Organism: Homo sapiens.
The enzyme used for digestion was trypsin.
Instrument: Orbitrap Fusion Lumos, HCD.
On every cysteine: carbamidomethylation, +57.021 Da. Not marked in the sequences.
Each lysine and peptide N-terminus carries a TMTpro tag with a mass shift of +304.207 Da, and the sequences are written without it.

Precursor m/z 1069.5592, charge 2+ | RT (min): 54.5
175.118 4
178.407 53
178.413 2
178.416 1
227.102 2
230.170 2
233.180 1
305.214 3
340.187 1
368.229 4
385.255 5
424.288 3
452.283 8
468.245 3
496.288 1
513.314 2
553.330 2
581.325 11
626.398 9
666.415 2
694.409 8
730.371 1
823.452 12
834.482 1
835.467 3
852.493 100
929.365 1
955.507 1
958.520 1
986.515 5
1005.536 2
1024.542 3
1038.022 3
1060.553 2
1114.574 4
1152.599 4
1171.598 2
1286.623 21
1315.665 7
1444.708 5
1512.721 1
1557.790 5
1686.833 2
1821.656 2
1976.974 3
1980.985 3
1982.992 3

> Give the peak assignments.
  175.12 y(1)+
  385.26 y(3)+
  513.31 y(4)+
  626.40 y(5)+
  852.49 y(7)+
  1024.54 y(9)+
  1152.60 y(10)+
  1315.67 y(11)+
  1444.71 y(12)+
  1557.79 y(13)+
  1686.83 y(14)+
  452.28 b(1)+
  581.33 b(2)+
  694.41 b(3)+
  823.45 b(4)+
  986.52 b(5)+
  1114.57 b(6)+
  1171.60 b(7)+
  1286.62 b(8)+
  1512.72 b(10)+
  368.23 y(3)-NH3+
  496.29 y(4)-NH3+
  834.48 y(7)-H2O+
  835.47 y(7)-NH3+
  424.29 a(1)+
  553.33 a(2)+
  666.42 a(3)+
  958.52 a(5)+
  1060.55 precursor-H2O++
  227.10 int PE
  340.19 int PEL
  468.25 int PELQ
  305.21 intact tag

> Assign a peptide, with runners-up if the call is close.
FEIEYQGDPELQPIR
How sure: confident
Next best: none